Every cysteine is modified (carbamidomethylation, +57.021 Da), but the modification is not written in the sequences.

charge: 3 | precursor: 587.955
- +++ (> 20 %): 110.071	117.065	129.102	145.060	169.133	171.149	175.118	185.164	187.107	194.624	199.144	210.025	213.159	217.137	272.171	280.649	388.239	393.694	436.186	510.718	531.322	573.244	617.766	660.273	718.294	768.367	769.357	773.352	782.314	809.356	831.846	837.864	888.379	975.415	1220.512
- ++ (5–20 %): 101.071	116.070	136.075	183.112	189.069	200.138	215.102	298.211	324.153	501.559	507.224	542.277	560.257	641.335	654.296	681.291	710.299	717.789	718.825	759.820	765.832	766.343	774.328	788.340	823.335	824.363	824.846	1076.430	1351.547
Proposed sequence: VVVLMGSTSDLSHCEK (high, 99%)
Modifications: only the fixed ones
Formula: C73H124N20O26S2
Calculated monoisotopic mass: 1760.8437 Da
Share of listed intensity explained: 27%
Neutral mass: 1760.843 Da
Peak identities:
110.07	imm H
129.10	y1-18
171.15	a2
199.14	b2
298.21	b3
436.19	y3
573.24	y4
660.27	y5
773.35	y6
888.38	y7
975.42	y8
1220.51	y11
1351.55	y12

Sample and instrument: Sample: Sus scrofa domesticus. Proteolytic enzyme: trypsin. Instrument used: Q Exactive HF. Fragmentation used: HCD.